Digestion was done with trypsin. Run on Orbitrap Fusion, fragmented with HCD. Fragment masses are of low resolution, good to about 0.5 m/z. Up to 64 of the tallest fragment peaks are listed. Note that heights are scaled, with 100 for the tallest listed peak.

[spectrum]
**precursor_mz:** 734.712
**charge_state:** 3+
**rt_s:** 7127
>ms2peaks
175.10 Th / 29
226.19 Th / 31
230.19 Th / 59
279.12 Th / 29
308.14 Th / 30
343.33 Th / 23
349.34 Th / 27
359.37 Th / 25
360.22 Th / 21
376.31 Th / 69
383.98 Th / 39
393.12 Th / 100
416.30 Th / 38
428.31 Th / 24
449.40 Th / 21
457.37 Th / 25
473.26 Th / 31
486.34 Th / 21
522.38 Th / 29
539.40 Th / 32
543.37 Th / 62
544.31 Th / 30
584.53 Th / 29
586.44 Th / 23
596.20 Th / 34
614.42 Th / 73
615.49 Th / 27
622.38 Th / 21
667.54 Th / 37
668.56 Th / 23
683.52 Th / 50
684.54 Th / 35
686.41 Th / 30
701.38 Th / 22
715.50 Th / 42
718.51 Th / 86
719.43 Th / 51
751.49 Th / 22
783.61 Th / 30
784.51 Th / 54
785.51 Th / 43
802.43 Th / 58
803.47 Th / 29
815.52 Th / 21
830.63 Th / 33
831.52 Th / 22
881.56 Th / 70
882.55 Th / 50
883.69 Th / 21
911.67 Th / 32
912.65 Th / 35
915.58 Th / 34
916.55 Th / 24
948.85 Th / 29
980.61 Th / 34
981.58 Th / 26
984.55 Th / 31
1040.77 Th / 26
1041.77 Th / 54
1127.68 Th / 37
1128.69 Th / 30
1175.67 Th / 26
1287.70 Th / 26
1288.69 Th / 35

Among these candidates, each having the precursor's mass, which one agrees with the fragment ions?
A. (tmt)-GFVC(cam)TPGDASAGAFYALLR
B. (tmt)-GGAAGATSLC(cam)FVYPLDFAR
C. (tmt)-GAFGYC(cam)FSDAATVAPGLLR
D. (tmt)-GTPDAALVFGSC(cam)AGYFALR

B, (tmt)-GGAAGATSLC(cam)FVYPLDFAR. b and y ions that find a matching peak: 3 for A, 15 for B, 2 for C and 3 for D.

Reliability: near certain
Ions assigned:
- y(1), 175.10
- b(9)-H2O²⁺, 449.40
- b(4), 486.34
- b(5), 543.37
- a(6), 586.44
- b(6), 614.42
- b(6) iso1, 615.49
- b(7), 715.50
- y(6), 718.51
- y(6) iso1, 719.43
- b(8)-H2O, 784.51
- b(8), 802.43
- b(8) iso1, 803.47
- y(14)²⁺, 830.63
- y(7), 881.56
- y(7) iso1, 882.55
- b(9), 915.58
- b(9) iso1, 916.55
- y(8), 980.61
- y(8) iso1, 981.58
- y(9), 1127.68
- y(9) iso1, 1128.69
- y(10), 1287.70